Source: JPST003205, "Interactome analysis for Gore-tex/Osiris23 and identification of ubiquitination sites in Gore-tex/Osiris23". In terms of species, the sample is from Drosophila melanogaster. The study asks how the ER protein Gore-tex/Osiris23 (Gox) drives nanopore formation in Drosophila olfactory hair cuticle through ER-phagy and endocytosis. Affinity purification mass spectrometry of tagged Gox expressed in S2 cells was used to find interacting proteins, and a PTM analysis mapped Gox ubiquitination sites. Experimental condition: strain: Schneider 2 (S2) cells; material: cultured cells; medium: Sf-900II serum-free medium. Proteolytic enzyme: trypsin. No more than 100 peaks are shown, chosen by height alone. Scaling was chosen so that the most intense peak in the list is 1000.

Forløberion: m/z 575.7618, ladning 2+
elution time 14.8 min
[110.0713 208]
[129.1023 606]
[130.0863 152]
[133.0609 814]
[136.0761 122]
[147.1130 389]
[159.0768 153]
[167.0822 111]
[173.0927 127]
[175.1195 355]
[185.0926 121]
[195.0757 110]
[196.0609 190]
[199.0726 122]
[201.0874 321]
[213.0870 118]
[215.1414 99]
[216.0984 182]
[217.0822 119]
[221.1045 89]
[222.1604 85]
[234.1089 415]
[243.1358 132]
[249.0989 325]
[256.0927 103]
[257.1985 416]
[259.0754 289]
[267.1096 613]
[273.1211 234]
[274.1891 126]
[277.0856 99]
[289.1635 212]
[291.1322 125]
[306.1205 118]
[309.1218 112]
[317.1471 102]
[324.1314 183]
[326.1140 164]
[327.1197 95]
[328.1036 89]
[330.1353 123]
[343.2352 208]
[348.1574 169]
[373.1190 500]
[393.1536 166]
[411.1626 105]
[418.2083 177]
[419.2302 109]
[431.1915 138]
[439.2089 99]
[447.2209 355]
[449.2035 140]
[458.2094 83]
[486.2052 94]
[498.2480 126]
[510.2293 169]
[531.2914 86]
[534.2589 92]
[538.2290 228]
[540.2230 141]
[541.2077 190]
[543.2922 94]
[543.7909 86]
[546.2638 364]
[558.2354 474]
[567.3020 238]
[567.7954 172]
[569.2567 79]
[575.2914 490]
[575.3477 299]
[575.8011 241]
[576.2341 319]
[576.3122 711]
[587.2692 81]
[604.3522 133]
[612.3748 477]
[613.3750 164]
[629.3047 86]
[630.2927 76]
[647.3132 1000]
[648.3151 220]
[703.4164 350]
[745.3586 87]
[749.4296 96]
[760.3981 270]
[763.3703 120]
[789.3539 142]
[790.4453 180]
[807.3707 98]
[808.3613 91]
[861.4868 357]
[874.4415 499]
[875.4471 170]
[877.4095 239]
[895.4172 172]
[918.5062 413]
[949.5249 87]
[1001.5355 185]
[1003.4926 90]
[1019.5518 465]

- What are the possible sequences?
  1. EM[+15.9949]NLTQENR, 99%

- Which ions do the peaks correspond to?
  175.1195: y1, 213.0870: b2-CH4SO, 259.0754: b2-H2O, 277.0856: b2, 289.1635: y2, 373.1190: b3-H2O, 418.2083: y3, 486.2052: b4-H2O, 546.2638: y4, 629.3047: y5-H2O, 630.2927: y5-NH3, 647.3132: y5, 648.3151: y5+i, 760.3981: y6, 874.4415: y7, 875.4471: y7+i

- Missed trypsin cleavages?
  No missed cleavages.

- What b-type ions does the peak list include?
  b2.

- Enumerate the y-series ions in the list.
  y1, y2, y3, y4, y5, y6 and y7.